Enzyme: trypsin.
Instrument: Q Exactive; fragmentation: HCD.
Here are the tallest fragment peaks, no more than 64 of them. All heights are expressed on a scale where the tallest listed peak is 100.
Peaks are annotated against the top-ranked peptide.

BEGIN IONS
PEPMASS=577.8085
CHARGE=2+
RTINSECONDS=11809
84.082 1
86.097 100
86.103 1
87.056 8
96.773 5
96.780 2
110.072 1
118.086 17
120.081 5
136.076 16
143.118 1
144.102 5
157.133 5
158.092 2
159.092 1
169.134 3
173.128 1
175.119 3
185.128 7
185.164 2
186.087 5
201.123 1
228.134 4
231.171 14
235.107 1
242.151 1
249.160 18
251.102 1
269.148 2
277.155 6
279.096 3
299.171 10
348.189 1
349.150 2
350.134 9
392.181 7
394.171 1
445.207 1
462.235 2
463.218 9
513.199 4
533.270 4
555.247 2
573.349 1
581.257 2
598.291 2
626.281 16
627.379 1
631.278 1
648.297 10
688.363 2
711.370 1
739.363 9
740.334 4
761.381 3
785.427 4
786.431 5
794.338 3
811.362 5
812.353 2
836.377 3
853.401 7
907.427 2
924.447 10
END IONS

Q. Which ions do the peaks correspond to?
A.
L/I immonium	86.097
N immonium	87.056
y1	118.086
Y immonium	136.076
internal-AI-CO	157.133
internal-NA-CO	158.092
internal-AI	185.128
internal-NA	186.087
internal-IN	228.134
y2	231.171
internal-YA	235.107
a2	249.160
internal-DY-CO	251.102
b2	277.155
internal-DY	279.096
internal-AIN	299.171
internal-YAI	348.189
internal-DYA	350.134
b3	392.181
internal-YAIN	462.235
internal-LDYA	463.218
b4	555.247
a5	598.291
b5	626.281
a6	711.370
b6	739.363
b7-NH3	836.377
b7	853.401
b8-NH3	907.427
b8	924.447

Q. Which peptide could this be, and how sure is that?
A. YLDYAINALV
P(correct): 99%
Other possibilities: nothing close

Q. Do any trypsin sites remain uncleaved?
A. No, none.

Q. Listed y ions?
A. y1 and y2.

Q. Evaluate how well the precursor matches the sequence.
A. +0.5 ppm, based on a calculated m/z of 577.8082.

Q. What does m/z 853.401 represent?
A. It is b7 at m/z 853.401: the first 7 residues (YLDYAIN), charge 1+.